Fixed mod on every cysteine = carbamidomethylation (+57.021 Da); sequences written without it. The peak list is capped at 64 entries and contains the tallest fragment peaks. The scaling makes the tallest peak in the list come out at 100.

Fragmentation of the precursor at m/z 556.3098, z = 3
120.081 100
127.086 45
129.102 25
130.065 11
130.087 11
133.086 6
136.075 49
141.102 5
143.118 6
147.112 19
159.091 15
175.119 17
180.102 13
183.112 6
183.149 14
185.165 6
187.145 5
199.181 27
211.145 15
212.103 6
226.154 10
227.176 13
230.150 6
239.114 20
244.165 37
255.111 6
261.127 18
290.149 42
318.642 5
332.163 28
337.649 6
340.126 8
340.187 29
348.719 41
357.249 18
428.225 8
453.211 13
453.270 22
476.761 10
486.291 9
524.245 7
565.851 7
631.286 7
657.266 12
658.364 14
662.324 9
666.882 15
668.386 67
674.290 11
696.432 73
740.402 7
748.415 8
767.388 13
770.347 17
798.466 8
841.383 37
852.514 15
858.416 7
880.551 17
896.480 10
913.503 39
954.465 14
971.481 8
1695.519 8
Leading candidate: K(carb)YSDHIALPIELPK
Reliability: high
PTMs: carbamylation on K1 | Formula: C77H123N19O22 | Calculated monoisotopic mass: 1665.9090 Da | Precursor error: -0.9 ppm | Intensity explained: 46% | Backbone bonds with an ion: 11 of 13 | Source protein: Chaperone protein HtpG (htpG, Q9I3C5) | Protein positions: 202-215 | Protein's organism: Pseudomonas aeruginosa
Peak labels: y1-H2O 129.102 | y1-NH3 130.087 | immonium Y 136.075 | y1 147.112 | y2-H2O 226.154 | y2 244.165 | b5++ 337.649 | internal SDH 340.126 | internal PIE 340.187 | y6++ 348.719 | y3 357.249 | internal SDHI 453.211 | internal LPIE 453.270 | y4 486.291 | y10++ 565.851 | b5-NH3 657.266 | y12-NH3++ 658.364 | y12++ 666.882 | b5 674.290 | y6 696.432 | y13++ 748.415 | b6-NH3 770.347 | b7-NH3 841.383 | b7 858.416 | y8 880.551 | b8-NH3 954.465 | b8 971.481

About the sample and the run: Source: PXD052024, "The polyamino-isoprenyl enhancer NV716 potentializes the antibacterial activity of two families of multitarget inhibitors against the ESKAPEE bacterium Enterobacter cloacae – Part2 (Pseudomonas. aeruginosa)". Origin (species): Pseudomonas aeruginosa BWHPSA046. Sample details: strain: PAO1; material: total cell lysate; extract: streptavidin enrichment of desthiobiotin-clicked proteins. The protease used was trypsin. The instrument used was Q Exactive Plus. Charge deconvolution was applied to those fragments whose charge was readable.